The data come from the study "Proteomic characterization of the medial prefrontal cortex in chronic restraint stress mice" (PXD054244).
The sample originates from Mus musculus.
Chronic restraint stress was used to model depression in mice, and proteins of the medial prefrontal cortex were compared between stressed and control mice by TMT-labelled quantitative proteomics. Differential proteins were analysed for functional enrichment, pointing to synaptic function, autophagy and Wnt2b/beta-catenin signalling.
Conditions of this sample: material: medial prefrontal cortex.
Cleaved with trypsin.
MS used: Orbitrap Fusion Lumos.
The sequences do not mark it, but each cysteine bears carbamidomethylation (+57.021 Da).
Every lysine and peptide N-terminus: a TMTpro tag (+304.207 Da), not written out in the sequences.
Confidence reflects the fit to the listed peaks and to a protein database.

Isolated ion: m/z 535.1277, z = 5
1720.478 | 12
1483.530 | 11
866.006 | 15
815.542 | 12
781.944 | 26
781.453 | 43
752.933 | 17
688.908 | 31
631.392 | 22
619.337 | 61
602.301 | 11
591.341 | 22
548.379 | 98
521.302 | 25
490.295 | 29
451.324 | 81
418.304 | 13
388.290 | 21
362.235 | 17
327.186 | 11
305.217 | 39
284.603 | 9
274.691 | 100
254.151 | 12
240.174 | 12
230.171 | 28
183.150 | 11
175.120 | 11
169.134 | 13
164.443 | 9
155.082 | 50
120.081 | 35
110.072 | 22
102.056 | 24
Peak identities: 102.056 -> immonium E | 155.082 -> internal GP | 254.151 -> internal GPV | 274.691 -> y2 2+ | 305.217 -> whole tag | 362.235 -> b1 | 451.324 -> y1 | 490.295 -> b2 | 548.379 -> y2 | 591.341 -> a3 | 602.301 -> b3-NH3 | 619.337 -> b3 | 631.392 -> b6 2+ | 688.908 -> b7 2+ | 752.933 -> b8 2+ | 781.453 -> b9 2+ | 815.542 -> y5
Sequences that fit:
  GQEPLKDQGPVVPGLPK | 0.99
Modifications: only the fixed ones
Chemical formula: C103[13C]21H206N24[15N]6O33
Calculated monoisotopic mass: 2670.5890 Da
Mass error: +4.9 ppm
Order not fixed by the main ion series: P4-K6, P10-V12, P13-L15